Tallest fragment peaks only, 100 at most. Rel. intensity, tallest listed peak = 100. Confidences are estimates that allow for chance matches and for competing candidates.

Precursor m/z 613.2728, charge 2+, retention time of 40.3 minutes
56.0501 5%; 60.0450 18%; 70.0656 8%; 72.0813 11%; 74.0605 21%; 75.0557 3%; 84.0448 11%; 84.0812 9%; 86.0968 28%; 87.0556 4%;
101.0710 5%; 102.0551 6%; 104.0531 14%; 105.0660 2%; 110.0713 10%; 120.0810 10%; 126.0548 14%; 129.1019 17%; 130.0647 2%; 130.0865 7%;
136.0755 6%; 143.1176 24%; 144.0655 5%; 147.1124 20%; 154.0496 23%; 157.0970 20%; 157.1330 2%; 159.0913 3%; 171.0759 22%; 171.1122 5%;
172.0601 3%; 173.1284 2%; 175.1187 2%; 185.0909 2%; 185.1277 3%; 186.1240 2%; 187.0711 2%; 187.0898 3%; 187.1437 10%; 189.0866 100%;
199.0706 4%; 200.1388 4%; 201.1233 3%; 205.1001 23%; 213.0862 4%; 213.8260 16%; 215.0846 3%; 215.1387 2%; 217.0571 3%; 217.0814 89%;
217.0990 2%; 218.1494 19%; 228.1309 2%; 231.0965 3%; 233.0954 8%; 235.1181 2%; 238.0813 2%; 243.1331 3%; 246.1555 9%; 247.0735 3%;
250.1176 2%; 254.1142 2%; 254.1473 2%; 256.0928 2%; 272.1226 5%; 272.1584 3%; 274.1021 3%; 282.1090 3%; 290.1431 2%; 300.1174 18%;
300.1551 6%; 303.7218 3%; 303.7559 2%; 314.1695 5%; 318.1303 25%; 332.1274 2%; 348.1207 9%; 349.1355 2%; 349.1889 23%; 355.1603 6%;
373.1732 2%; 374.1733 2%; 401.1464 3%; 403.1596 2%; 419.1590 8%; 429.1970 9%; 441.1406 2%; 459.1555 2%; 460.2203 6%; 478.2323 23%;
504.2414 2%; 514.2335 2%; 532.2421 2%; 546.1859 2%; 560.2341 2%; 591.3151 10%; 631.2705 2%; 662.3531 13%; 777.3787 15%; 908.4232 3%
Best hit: SETMDAIEMAK - very high
Mods: none
Calculated mass: 1224.5366 Da
Bond coverage: 9 of 10
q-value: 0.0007
Protein: Enolase (eno, A0A3F3HFR4)
Protein's organism: Fructobacillus tropaeoli
Observed mass: 1224.531 Da
Cleavage: one end was not made by the enzyme
Order taken from the database: S1-E2
Ions assigned: 60.0450: a1, 74.0605: imm T, 84.0448: imm E-H2O, 84.0812: imm K-NH3, 86.0968: imm L/I, 102.0551: imm E, 104.0531: imm M, 129.1019: y1-H2O, 130.0865: y1-NH3, 147.1124: y1, 157.1330: int AI-CO, 185.1277: int AI, 187.0711: int DA, 189.0866: a2, 199.0706: b2-H2O, 200.1388: y2-H2O, 201.1233: y2-NH3, 205.1001: int TM-CO, 213.0862: int ET-H2O, 215.0846: int TM-H2O, 215.1387: int IE-CO, 217.0814: b2, 218.1494: y2, 231.0965: int ET, 233.0954: int TM, 243.1331: int IE, 247.0735: int MD, 300.1174: b3-H2O, 300.1551: int DAI, 314.1695: int AIE, 318.1303: b3, 332.1274: int EMA, 348.1207: int TMD, 349.1889: y3, 374.1733: int IEM, 419.1590: int TMDA, 429.1970: int DAIE, 460.2203: y4-H2O, 478.2323: y4, 546.1859: b5-H2O, 591.3151: y5, 662.3531: y6, 777.3787: y7, 908.4232: y8

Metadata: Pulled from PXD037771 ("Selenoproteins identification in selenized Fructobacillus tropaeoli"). Material from Fructobacillus tropaeoli was analysed. Recorded for this sample: strain: CRL 2034; material: cell-free extract; medium: MRSf; time: 24 h growth; extract: size-exclusion chromatography selenium peak fraction, trypsin digest. Digested with trypsin. Measured on Q Exactive HF (HCD).